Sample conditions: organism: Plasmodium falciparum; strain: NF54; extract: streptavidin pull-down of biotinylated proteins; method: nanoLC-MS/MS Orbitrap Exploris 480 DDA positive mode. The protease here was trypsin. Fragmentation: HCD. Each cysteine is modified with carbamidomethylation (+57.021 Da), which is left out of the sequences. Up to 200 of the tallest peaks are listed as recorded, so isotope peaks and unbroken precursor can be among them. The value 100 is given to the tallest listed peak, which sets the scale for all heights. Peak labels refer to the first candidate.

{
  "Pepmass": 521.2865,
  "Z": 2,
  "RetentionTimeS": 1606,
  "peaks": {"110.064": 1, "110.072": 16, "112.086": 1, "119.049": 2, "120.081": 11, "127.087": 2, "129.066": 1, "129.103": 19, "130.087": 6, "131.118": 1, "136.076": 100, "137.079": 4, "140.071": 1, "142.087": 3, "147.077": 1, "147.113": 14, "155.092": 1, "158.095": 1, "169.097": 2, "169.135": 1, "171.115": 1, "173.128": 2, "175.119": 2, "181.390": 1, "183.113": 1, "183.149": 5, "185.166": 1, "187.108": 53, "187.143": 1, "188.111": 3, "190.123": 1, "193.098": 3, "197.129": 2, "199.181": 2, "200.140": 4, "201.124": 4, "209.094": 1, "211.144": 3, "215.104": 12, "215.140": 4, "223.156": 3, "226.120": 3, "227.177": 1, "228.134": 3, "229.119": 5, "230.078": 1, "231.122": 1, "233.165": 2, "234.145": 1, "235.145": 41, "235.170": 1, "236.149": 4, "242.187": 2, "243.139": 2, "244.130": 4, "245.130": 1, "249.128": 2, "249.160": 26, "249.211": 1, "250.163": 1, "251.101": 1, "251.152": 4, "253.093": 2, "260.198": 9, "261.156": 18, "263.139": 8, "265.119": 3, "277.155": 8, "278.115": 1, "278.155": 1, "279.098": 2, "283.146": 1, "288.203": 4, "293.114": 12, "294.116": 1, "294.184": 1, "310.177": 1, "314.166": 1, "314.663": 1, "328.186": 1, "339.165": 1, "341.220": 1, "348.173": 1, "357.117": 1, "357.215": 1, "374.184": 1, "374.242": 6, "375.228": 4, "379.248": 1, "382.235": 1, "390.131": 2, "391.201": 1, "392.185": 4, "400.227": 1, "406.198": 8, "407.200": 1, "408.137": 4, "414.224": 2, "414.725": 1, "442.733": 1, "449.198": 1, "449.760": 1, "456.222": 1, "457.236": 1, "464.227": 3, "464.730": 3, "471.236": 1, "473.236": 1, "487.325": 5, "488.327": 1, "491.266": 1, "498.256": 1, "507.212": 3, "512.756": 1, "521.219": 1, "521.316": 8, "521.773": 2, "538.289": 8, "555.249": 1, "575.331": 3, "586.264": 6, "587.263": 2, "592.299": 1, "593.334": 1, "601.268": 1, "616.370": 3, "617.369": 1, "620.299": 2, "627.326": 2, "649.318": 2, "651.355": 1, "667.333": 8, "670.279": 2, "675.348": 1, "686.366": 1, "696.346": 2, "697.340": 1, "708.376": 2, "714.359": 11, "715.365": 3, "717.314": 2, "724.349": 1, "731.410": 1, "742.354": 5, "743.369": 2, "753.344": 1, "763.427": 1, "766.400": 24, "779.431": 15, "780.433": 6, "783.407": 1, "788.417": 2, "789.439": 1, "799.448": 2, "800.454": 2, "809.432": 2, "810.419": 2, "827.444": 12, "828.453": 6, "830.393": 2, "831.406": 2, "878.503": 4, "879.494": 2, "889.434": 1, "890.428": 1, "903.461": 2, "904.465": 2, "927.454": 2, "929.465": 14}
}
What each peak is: 147.113 -> y1 +K, 261.156 -> y2 +N, 374.242 -> y3 +L, 487.325 -> y4 +I, 616.370 -> y5 +E, 779.431 -> y6 +Y, 878.503 -> y7 +V, 263.139 -> b2 +YV, 555.249 -> b4 +YE, 129.103 -> y1-H2O, 130.087 -> y1-NH3, 244.130 -> y2-NH3, 357.215 -> y3-NH3, 245.130 -> b2-H2O, 235.145 -> a2, 341.220 -> internal ILN, 392.185 -> internal VYE, 406.198 -> internal YEI, 136.076 -> imm(Y), 137.079 -> imm(Y) 13C, 236.149 -> a2 13C, 407.200 -> internal YEI 13C, 488.327 -> y4 13C, 617.369 -> y5 13C, 780.433 -> y6 13C
Candidate: YVYEILNK - 99%
PTMs: none
Calculated monoisotopic mass: 1040.5542 Da
Mass error: +4.0 ppm
Bond coverage: 7 of 7
Order taken from the database: none
Further peaks fit a co-eluting peptide: IYVEYDLK (2+, m/z 521.78): 260.198 -> y2, 277.155 -> b2, 375.228 -> y3, 538.289 -> y4, 667.333 -> y5, 766.400 -> y6, 929.465 -> y7